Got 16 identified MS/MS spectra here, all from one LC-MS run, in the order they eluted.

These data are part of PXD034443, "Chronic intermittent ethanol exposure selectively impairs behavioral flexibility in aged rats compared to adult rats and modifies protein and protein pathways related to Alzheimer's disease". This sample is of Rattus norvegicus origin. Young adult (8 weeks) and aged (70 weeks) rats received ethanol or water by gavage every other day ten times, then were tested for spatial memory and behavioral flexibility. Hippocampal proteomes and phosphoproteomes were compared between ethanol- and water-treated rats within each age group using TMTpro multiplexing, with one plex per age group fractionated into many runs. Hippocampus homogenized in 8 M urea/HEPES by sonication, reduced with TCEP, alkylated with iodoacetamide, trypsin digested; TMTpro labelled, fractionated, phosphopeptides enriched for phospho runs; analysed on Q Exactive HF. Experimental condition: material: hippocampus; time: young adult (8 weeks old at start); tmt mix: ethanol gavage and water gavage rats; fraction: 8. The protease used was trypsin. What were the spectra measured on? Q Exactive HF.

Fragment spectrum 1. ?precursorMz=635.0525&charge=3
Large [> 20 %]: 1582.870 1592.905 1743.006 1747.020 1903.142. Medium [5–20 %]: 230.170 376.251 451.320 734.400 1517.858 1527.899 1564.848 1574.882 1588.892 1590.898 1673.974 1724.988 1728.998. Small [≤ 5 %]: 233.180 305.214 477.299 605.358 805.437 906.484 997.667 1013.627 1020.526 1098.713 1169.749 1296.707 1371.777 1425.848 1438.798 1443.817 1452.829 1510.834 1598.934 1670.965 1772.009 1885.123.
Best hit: (tmtpro)-ATQEATNK(tmtpro)K(tmtpro) [probable]
Mods: a TMTpro tag on the N-terminus, a TMTpro tag on K8 and a TMTpro tag on K9
Formula: C64[13C]21H146N16[15N]6O25
Explained intensity: 27%
Precursor neutral mass: 1902.136 Da
Peak labels: [(305.214, "tag ion"), (376.251, "b1+"), (451.320, "y1+"), (477.299, "b2+"), (605.358, "b3+"), (734.400, "b4+"), (805.437, "b5+"), (906.484, "b6+"), (997.667, "y3+"), (1020.526, "b7+"), (1098.713, "y4+"), (1169.749, "y5+"), (1452.829, "b8+"), (1527.899, "y8+"), (1903.142, "precursor+")]

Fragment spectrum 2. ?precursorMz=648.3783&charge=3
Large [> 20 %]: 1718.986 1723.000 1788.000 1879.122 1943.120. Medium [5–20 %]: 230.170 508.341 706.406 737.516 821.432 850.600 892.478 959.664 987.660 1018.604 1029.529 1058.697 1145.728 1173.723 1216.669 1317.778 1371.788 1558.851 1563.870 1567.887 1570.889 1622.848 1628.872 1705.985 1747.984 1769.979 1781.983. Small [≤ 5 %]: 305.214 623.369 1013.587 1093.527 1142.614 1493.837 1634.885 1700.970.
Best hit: (tmtpro)-K(tmtpro)IHADM(ox)DGK(tmtpro) [confident]
Mods: a TMTpro tag on the N-terminus, a TMTpro tag on K1, oxidation on M6 and a TMTpro tag on K9
Formula: C66[13C]21H146N16[15N]6O24S
Explained intensity: 31%
Protein match: Pleckstrin and Sec7 domain containing 3 (Psd3, A0A8I5Y8H6)
Species: Rattus norvegicus
Precursor neutral mass: 1942.113 Da
Peak labels: [(305.214, "tag ion"), (508.341, "y2+"), (623.369, "y3+"), (706.406, "y4-CH4SO+"), (737.516, "b1+"), (821.432, "y5-CH4SO+"), (850.600, "b2+"), (959.664, "a3+"), (987.660, "b3+"), (1029.529, "y7-CH4SO+"), (1058.697, "b4+"), (1093.527, "y7+"), (1142.614, "y8-CH4SO+"), (1145.728, "a5+"), (1173.723, "b5+"), (1371.788, "b7-CH4SO+"), (1943.120, "precursor+")]

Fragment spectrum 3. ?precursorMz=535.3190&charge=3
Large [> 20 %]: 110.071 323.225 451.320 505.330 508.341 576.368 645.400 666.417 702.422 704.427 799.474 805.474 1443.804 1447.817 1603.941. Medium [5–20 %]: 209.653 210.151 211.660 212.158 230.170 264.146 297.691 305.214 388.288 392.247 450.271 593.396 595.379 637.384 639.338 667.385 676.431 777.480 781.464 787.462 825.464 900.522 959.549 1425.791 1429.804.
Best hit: (tmtpro)-SLAQTPGHGK(tmtpro) [confident]
Mods: a TMTpro tag on the N-terminus and a TMTpro tag on K10
Formula: C58[13C]14H120N16[15N]4O20
Explained intensity: 70%
Protein match: Protein piccolo (Pclo, Q9JKS6)
Species: Rattus norvegicus
Precursor neutral mass: 1602.935 Da
Peak labels: [(110.071, "H immonium"), (305.214, "tag ion"), (392.247, "b1+"), (451.320, "y1+"), (505.330, "b2+"), (508.341, "y2+"), (576.368, "b3+"), (645.400, "y3+"), (676.431, "a4+"), (702.422, "y4+"), (704.427, "b4+"), (777.480, "a5+"), (787.462, "b5-H2O+"), (799.474, "y5+"), (805.474, "b5+"), (900.522, "y6+"), (959.549, "b7+"), (1603.941, "precursor+")]

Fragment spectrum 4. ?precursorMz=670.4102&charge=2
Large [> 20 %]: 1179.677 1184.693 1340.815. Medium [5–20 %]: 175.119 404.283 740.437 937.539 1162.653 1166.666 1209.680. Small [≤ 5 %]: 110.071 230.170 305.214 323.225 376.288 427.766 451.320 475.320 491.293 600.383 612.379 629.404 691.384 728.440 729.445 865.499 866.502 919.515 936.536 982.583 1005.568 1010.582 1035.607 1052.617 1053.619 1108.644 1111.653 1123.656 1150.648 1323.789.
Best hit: (tmtpro)-VAHQLQALR [probable]
Mods: a TMTpro tag on the N-terminus
Formula: C53[13C]7H103N17[15N]2O15
Explained intensity: 14%
Protein match: Chromogranin-A (Chga, P10354)
Species: Rattus norvegicus
Precursor neutral mass: 1338.806 Da
Peak labels: [(110.071, "H immonium"), (175.119, "y1+"), (305.214, "tag ion"), (376.288, "a1+"), (404.283, "b1+"), (475.320, "b2+"), (491.293, "b6++"), (600.383, "y5+"), (612.379, "b3+"), (728.440, "y6+"), (740.437, "b4+"), (865.499, "y7+"), (919.515, "y8-NH3+"), (936.536, "y8+"), (1052.617, "b7+")]

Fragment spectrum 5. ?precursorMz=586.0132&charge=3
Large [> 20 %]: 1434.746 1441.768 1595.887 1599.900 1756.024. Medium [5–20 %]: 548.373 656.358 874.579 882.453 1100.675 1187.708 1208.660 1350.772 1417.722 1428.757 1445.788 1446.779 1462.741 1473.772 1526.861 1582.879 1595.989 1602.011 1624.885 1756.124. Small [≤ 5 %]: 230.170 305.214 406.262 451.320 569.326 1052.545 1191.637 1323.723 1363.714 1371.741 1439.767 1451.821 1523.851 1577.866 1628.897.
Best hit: (tmtpro)-TYSPELGRPK(tmtpro) [confident]
Mods: a TMTpro tag on the N-terminus and a TMTpro tag on K10
Formula: C67[13C]14H132N16[15N]4O22
Explained intensity: 33%
Precursor neutral mass: 1755.018 Da
Peak labels: [(305.214, "tag ion"), (406.262, "b1+"), (451.320, "y1+"), (548.373, "y2+"), (569.326, "b2+"), (656.358, "b3+"), (874.579, "y5+"), (882.453, "b5+"), (1100.675, "y7+"), (1187.708, "y8+"), (1191.637, "b8-NH3+"), (1208.660, "b8+"), (1350.772, "y9+"), (1756.024, "precursor+")]

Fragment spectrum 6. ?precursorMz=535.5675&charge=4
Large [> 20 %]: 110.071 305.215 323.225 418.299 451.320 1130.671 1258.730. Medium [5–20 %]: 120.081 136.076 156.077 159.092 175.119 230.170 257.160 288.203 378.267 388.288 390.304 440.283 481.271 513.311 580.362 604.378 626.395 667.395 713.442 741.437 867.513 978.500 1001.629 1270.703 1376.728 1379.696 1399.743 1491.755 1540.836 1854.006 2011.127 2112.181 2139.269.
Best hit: (tmtpro)-K(tmtpro)YTEQITSEK(tmtpro) [confident]
Mods: a TMTpro tag on the N-terminus, a TMTpro tag on K1 and a TMTpro tag on K10
Formula: C77[13C]21H162N16[15N]6O29
Explained intensity: 23%
Protein match: NADH dehydrogenase [ubiquinone] 1 alpha subcomplex subunit 5 (Ndufa5, Q63362)
Species: Rattus norvegicus
Precursor neutral mass: 2138.241 Da
Peak labels: [(136.076, "Y immonium"), (305.215, "tag ion"), (451.320, "y1+"), (580.362, "y2+"), (667.395, "y3+"), (1001.629, "b3+"), (1130.671, "b4+"), (1258.730, "b5+")]

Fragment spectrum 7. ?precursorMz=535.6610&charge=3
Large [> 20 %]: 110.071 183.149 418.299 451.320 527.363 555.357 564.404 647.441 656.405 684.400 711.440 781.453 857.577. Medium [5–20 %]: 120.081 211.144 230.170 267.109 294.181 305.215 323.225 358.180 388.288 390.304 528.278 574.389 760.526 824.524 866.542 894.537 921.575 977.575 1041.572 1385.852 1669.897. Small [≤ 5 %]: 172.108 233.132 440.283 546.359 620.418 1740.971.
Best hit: (tmtpro)-IHEPIM(ox)LK(tmtpro) [confident]
Mods: a TMTpro tag on the N-terminus, oxidation on M6 and a TMTpro tag on K8
Formula: C61[13C]14H127N13[15N]4O18S
Explained intensity: 90%
Protein match: Eukaryotic translation initiation factor 3 subunit A (Eif3a, Q1JU68)
Species: Rattus norvegicus
Precursor neutral mass: 1603.961 Da
Peak labels: [(110.071, "H immonium"), (183.149, "int(PI-CO)"), (211.144, "int(PI)"), (267.109, "int(HE)"), (305.215, "tag ion"), (358.180, "int(PIM(ox))"), (390.304, "a1+"), (418.299, "b1+"), (451.320, "y1+"), (527.363, "a2+"), (555.357, "b2+"), (564.404, "y2+"), (647.441, "y3-CH4SO+"), (656.405, "a3+"), (684.400, "b3+"), (711.440, "y3+"), (760.526, "y4-CH4SO+"), (781.453, "b4+"), (824.524, "y4+"), (857.577, "y5-CH4SO+"), (866.542, "a5+"), (894.537, "b5+"), (921.575, "y5+"), (977.575, "b6-CH4SO+"), (1041.572, "b6+")]

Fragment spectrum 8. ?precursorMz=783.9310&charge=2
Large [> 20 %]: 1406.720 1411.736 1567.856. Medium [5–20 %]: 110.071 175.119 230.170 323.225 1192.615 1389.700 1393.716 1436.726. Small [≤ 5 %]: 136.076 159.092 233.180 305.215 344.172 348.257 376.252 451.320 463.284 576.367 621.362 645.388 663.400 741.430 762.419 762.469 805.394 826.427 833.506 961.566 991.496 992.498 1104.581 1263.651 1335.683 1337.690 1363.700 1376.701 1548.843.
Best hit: (tmtpro)-ASLSVAQTGSWR [probable]
Mods: a TMTpro tag on the N-terminus
Formula: C62[13C]7H112N18[15N]2O21
Explained intensity: 14%
Protein match: Neuron navigator 3 (Nav3, A0A8I6ANV3)
Species: Rattus norvegicus
Precursor neutral mass: 1565.847 Da
Peak labels: [(159.092, "W immonium"), (175.119, "y1+"), (305.215, "tag ion"), (344.172, "y2-NH3+"), (348.257, "a1+"), (376.252, "b1+"), (463.284, "b2+"), (576.367, "b3+"), (645.388, "b4-H2O+"), (663.400, "b4+"), (762.469, "b5+"), (805.394, "y7+"), (833.506, "b6+"), (961.566, "b7+"), (991.496, "y9+"), (1104.581, "y10+")]

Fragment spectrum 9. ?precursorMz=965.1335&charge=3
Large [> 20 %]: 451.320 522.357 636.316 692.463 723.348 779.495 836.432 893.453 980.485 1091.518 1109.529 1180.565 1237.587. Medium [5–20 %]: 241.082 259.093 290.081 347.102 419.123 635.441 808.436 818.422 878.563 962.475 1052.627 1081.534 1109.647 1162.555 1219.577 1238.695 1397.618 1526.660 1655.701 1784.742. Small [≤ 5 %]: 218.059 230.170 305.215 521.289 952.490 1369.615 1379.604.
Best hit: (tmtpro)-SEDSLGSEAGC(cam)EEEGSSVSGLAK(tmtpro) [confident]
Mods: a TMTpro tag on the N-terminus, carbamidomethylation on C11 and a TMTpro tag on K23
Formula: C105[13C]14H195N27[15N]4O49S
Explained intensity: 99%
Precursor neutral mass: 2892.379 Da
Peak labels: [(218.059, "int(GC(cam))"), (241.082, "int(EE-H2O)"), (259.093, "int(EE)"), (290.081, "int(C(cam)E)"), (305.215, "tag ion"), (347.102, "int(GC(cam)E)"), (419.123, "int(C(cam)EE)"), (451.320, "y1+"), (521.289, "b2+"), (522.357, "y2+"), (635.441, "y3+"), (636.316, "b3+"), (692.463, "y4+"), (723.348, "b4+"), (779.495, "y5+"), (808.436, "a5+"), (818.422, "b5-H2O+"), (836.432, "b5+"), (878.563, "y6+"), (893.453, "b6+"), (952.490, "a7+"), (962.475, "b7-H2O+"), (980.485, "b7+"), (1052.627, "y8+"), (1081.534, "a8+"), (1091.518, "b8-H2O+"), (1109.529, "b8+"), (1109.647, "y9+"), (1162.555, "b9-H2O+"), (1180.565, "b9+"), (1219.577, "b10-H2O+"), (1237.587, "b10+"), (1238.695, "y10+"), (1369.615, "a11+"), (1379.604, "b11-H2O+"), (1397.618, "b11+"), (1526.660, "b12+"), (1655.701, "b13+"), (1784.742, "b14+")]

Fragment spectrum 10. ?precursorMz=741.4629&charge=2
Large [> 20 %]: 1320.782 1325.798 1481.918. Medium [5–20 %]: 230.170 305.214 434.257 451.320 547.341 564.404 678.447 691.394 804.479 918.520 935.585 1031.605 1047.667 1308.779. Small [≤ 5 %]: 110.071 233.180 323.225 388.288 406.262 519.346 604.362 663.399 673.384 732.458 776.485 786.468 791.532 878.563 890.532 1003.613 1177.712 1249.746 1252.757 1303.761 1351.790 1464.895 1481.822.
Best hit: (tmtpro)-EIGSINLK(tmtpro) [confident]
Mods: a TMTpro tag on the N-terminus and a TMTpro tag on K8
Formula: C54[13C]14H118N12[15N]4O19
Explained intensity: 58%
Protein match: SEC63 homolog, protein translocation regulator (Sec63, A0A8I5ZYJ9)
Species: Rattus norvegicus
Precursor neutral mass: 1480.911 Da
Peak labels: [(305.214, "tag ion"), (406.262, "a1+"), (434.257, "b1+"), (451.320, "y1+"), (519.346, "a2+"), (547.341, "b2+"), (564.404, "y2+"), (604.362, "b3+"), (663.399, "a4+"), (673.384, "b4-H2O+"), (678.447, "y3+"), (691.394, "b4+"), (732.458, "precursor-H2O++"), (776.485, "a5+"), (786.468, "b5-H2O+"), (791.532, "y4+"), (804.479, "b5+"), (878.563, "y5+"), (890.532, "a6+"), (918.520, "b6+"), (935.585, "y6+"), (1003.613, "a7+"), (1031.605, "b7+"), (1481.918, "precursor+")]

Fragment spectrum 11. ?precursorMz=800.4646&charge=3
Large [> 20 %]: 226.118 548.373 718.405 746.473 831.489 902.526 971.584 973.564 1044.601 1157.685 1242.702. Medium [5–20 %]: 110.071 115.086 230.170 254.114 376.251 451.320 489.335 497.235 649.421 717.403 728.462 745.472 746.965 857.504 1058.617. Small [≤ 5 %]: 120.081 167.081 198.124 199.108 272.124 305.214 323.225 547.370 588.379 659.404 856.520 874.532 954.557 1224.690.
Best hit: (tmtpro)-ALGGDLAAAIPSSPQPTPK(tmtpro) [confident]
Mods: a TMTpro tag on the N-terminus and a TMTpro tag on K19
Formula: C95[13C]14H181N23[15N]4O32
Explained intensity: 93%
Protein match: Protein piccolo (Pclo, Q9JKS6)
Species: Rattus norvegicus
Precursor neutral mass: 2398.372 Da
Peak labels: [(198.124, "int(PQ-CO)"), (199.108, "int(PT)"), (226.118, "int(PQ)"), (254.114, "int(PSS-H2O)"), (272.124, "int(PSS)"), (305.214, "tag ion"), (376.251, "b1+"), (451.320, "y1+"), (489.335, "b2+"), (497.235, "int(PSSPQ)"), (548.373, "y2+"), (649.421, "y3+"), (718.405, "b5+"), (728.462, "y4-H2O+"), (746.473, "y4+"), (831.489, "b6+"), (856.520, "y5-H2O+"), (857.504, "y5-NH3+"), (874.532, "y5+"), (902.526, "b7+"), (954.557, "y6-NH3+"), (971.584, "y6+"), (973.564, "b8+"), (1044.601, "b9+"), (1058.617, "y7+"), (1157.685, "b10+"), (1224.690, "y9-H2O+"), (1242.702, "y9+")]

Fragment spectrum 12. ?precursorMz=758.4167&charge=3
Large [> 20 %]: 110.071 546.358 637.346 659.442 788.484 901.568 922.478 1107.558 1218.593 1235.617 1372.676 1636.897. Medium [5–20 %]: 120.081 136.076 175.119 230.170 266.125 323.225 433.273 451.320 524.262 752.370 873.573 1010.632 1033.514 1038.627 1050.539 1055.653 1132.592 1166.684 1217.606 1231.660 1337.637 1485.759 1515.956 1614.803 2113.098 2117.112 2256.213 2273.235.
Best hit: (tmtpro)-QLLELHQGQGLDIYWR [confident]
Mods: a TMTpro tag on the N-terminus
Formula: C98[13C]7H162N26[15N]2O28
Explained intensity: 87%
Protein match: Geranylgeranyl pyrophosphate synthase (Ggps1, Q6F596)
Species: Rattus norvegicus
Precursor neutral mass: 2272.228 Da
Peak labels: [(110.071, "H immonium"), (136.076, "Y immonium"), (175.119, "y1+"), (266.125, "int(HQ)"), (433.273, "b1+"), (524.262, "y3+"), (546.358, "b2+"), (637.346, "y4+"), (659.442, "b3+"), (752.370, "y5+"), (788.484, "b4+"), (873.573, "a5+"), (901.568, "b5+"), (922.478, "y7+"), (1010.632, "a6+"), (1033.514, "y8-NH3+"), (1038.627, "b6+"), (1050.539, "y8+"), (1107.558, "y9+"), (1166.684, "b7+"), (1217.606, "y10-H2O+"), (1218.593, "y10-NH3+"), (1235.617, "y10+"), (1372.676, "y11+"), (1485.759, "y12+"), (1614.803, "y13+"), (1636.897, "b12+"), (2273.235, "precursor+")]

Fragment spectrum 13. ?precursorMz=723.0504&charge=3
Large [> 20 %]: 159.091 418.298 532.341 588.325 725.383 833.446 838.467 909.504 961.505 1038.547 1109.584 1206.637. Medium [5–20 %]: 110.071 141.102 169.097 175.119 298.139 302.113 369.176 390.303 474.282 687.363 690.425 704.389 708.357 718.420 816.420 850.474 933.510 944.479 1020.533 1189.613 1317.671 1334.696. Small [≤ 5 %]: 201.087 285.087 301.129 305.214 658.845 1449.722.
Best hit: (tmtpro)-INWDQPAEAIHNWIR [confident]
Mods: a TMTpro tag on the N-terminus
Formula: C93[13C]7H148N26[15N]2O26
Explained intensity: 96%
Precursor neutral mass: 2166.129 Da
Peak labels: [(110.071, "H immonium"), (141.102, "int(PA-CO)"), (159.091, "W immonium"), (169.097, "int(PA)"), (175.119, "y1+"), (201.087, "int(AE)"), (298.139, "int(PAE)"), (301.129, "int(NW)"), (302.113, "int(WD)"), (305.214, "tag ion"), (369.176, "int(PAEA)"), (390.303, "a1+"), (418.298, "b1+"), (474.282, "y3+"), (532.341, "b2+"), (588.325, "y4+"), (658.845, "y11-H2O++"), (690.425, "a3+"), (708.357, "y5-NH3+"), (718.420, "b3+"), (725.383, "y5+"), (816.420, "b4-NH3+"), (833.446, "b4+"), (838.467, "y6+"), (909.504, "y7+"), (933.510, "a5+"), (944.479, "b5-NH3+"), (961.505, "b5+"), (1020.533, "y8-H2O+"), (1038.547, "y8+"), (1109.584, "y9+"), (1189.613, "y10-NH3+"), (1206.637, "y10+"), (1317.671, "y11-NH3+"), (1334.696, "y11+"), (1449.722, "y12+")]

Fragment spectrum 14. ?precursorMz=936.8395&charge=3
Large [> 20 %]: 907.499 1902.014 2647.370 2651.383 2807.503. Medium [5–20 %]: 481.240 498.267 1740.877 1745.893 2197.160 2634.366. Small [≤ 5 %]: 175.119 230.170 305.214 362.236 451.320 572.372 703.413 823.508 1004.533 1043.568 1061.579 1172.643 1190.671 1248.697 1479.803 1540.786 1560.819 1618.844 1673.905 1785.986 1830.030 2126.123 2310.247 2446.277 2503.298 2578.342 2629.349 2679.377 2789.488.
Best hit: (tmtpro)-GPIMMSLRPGSELLDPQALPPER [probable]
Mods: a TMTpro tag on the N-terminus
Formula: C117[13C]7H207N31[15N]2O36S2
Explained intensity: 38%
Protein match: Coronin (Coro2a, A0A0G2QC56)
Species: Rattus norvegicus
Precursor neutral mass: 2807.497 Da
Peak labels: [(175.119, "y1+"), (305.214, "tag ion"), (362.236, "b1+"), (481.240, "y4-NH3+"), (498.267, "y4+"), (572.372, "b3+"), (703.413, "b4+"), (907.499, "y8+"), (1190.671, "b8+"), (1248.697, "y11+"), (1560.819, "b12+"), (1618.844, "y15+"), (1673.905, "b13+"), (1902.014, "b15+")]

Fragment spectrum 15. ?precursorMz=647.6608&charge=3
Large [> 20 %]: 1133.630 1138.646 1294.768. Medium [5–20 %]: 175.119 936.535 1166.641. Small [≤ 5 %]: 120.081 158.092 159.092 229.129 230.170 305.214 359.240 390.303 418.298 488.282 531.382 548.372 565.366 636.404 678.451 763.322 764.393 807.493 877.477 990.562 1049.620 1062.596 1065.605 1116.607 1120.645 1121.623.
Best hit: (tmtpro)-IFALQDWSQEDER [probable]
Mods: a TMTpro tag on the N-terminus
Formula: C80[13C]7H130N20[15N]2O28
Explained intensity: 8%
Protein match: Succinate--CoA ligase [ADP-forming] subunit beta, mitochondrial (Sucla2, A0A8I6A1U8)
Species: Rattus norvegicus
Precursor neutral mass: 1939.961 Da
Peak labels: [(120.081, "F immonium"), (158.092, "y1-NH3+"), (159.092, "W immonium"), (175.119, "y1+"), (305.214, "tag ion"), (390.303, "a1+"), (418.298, "b1+"), (565.366, "b2+"), (636.404, "b3+"), (763.322, "y6+")]
Another precursor seems to contribute: (tmtpro)-LLFEELAR (2+), giving y3+ 359.240, y4+ 488.282, b2+ 531.382, b3+ 678.451, y6+ 764.393, b4+ 807.493, y7+ 877.477, b5+ 936.535, b6+ 1049.620

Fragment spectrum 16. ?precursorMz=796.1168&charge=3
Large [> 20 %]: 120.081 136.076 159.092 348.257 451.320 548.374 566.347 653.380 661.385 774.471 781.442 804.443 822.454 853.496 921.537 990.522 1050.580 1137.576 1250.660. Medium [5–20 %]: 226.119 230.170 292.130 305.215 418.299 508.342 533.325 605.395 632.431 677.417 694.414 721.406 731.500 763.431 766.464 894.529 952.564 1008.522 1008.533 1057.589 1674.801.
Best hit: (tmtpro)-DSITTWEILAVSLSDK(tmtpro) [confident]
Mods: a TMTpro tag on the N-terminus and a TMTpro tag on K16
Formula: C95[13C]14H178N20[15N]4O34
Explained intensity: 46%
Precursor neutral mass: 2385.329 Da
Peak labels: [(159.092, "W immonium"), (305.215, "tag ion"), (451.320, "y1+"), (566.347, "y2+"), (653.380, "y3+"), (721.406, "b4+"), (766.464, "y4+"), (804.443, "b5-H2O+"), (822.454, "b5+"), (853.496, "y5+"), (952.564, "y6+"), (990.522, "b6-H2O+"), (1008.533, "b6+"), (1137.576, "b7+"), (1250.660, "b8+")]
Another precursor seems to contribute: (tmtpro)-LDQLFEM(ox)ADQYQYQVVLVEPK(tmtpro) (4+), giving b2+ 533.325, y2+ 548.374, b3+ 661.385, y3+ 677.417, b4+ 774.471, b5+ 921.537, b6+ 1050.580, b11+ 1674.801